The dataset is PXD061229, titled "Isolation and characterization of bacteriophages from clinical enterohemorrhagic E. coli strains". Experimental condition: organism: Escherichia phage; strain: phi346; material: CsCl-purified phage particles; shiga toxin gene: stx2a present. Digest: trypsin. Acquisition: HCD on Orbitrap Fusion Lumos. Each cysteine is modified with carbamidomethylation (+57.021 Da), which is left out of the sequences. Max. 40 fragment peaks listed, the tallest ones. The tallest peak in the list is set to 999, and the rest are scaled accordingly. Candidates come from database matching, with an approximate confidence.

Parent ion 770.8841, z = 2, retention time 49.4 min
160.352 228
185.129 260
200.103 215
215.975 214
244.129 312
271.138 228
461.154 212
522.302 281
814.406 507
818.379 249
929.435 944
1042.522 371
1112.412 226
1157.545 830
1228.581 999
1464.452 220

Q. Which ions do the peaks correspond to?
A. 522.302 -> y4, 814.406 -> y6 +EY, 929.435 -> y7 +D, 1042.522 -> y8 +L, 1157.545 -> y9 +D, 1228.581 -> y10 +A, 185.129 -> b2 +IA, 200.103 -> AQ internal, 271.138 -> AQA internal

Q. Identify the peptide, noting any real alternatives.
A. IAQADLDEYLYAR
Assignment confidence: near certain

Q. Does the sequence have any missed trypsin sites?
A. No missed cleavages.

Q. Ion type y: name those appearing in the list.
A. y4, y6, y7, y8, y9 and y10.